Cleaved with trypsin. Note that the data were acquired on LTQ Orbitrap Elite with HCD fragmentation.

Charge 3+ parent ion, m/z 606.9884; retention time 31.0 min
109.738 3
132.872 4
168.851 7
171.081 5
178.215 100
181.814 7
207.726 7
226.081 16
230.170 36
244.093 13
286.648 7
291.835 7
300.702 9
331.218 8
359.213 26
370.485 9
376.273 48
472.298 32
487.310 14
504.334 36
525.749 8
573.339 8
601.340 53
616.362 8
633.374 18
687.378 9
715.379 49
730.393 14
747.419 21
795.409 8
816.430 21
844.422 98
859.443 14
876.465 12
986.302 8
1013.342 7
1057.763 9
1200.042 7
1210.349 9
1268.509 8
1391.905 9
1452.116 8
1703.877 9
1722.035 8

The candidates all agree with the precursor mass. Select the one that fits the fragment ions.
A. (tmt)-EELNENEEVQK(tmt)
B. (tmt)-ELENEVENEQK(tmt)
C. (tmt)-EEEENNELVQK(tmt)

It is B, (tmt)-ELENEVENEQK(tmt). Ion matches (b and y): 6 for A, 10 for B and 3 for C.

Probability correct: 0.99
Marked peaks: 226.081 is int(EN-H2O), 230.170 is tag ion, 244.093 is int(EN), 331.218 is a1, 359.213 is b1, 376.273 is y1, 472.298 is b2, 487.310 is y2-NH3, 504.334 is y2, 573.339 is a3, 601.340 is b3, 633.374 is y3, 715.379 is b4, 730.393 is y4-NH3, 747.419 is y4, 816.430 is a5, 844.422 is b5, 859.443 is y5-NH3, 876.465 is y5